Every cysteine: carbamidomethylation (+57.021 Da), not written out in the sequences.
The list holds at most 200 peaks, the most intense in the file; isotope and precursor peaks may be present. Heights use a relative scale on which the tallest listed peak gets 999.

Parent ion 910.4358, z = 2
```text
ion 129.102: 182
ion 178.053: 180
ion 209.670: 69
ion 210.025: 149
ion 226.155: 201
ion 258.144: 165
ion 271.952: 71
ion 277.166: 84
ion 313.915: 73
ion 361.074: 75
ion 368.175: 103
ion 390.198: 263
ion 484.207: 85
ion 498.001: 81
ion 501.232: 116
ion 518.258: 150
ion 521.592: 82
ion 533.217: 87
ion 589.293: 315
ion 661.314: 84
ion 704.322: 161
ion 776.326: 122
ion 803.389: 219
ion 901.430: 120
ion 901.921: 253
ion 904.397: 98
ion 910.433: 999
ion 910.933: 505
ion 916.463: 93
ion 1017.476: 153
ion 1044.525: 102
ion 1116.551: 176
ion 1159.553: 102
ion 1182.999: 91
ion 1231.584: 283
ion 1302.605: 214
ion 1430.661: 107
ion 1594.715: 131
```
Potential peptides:
1. KPCQFDQIVDAQNEK: 0.99
Modified residues: only the fixed ones
Elemental formula: C77H122N22O27S
Monoisotopic mass: 1818.8570 Da
Precursor error: -0.0 ppm
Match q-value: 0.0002
Measured neutral mass: 1818.857 Da
Residues the ladder does not order: K1-P2, C3-F5, N13-K15
Interpreted peaks: 129.102 (y1-H2O+) | 226.155 (b2+) | 258.144 (y2-H2O+) | 368.175 (b3-H2O+) | 390.198 (y3+) | 501.232 (y4-NH3+) | 518.258 (y4+) | 533.217 (int PCQF) | 589.293 (y5+) | 661.314 (b5+) | 704.322 (y6+) | 776.326 (b6+) | 803.389 (y7+) | 901.430 (prec-H2O++) | 901.921 (prec-NH3++) | 904.397 (b7+) | 910.433 (prec++) | 910.933 (prec++ iso1) | 916.463 (y8+) | 1017.476 (b8+) | 1044.525 (y9+) | 1116.551 (b9+) | 1159.553 (y10+) | 1231.584 (b10+) | 1302.605 (b11+) | 1430.661 (b12+) | 1594.715 (y13+)

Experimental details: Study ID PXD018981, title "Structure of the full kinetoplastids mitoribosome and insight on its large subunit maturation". The study's record names Leishmania tarentolae and Trypanosoma cruzi cruzi. Digestion of the proteins employed trypsin. Measured on Q Exactive.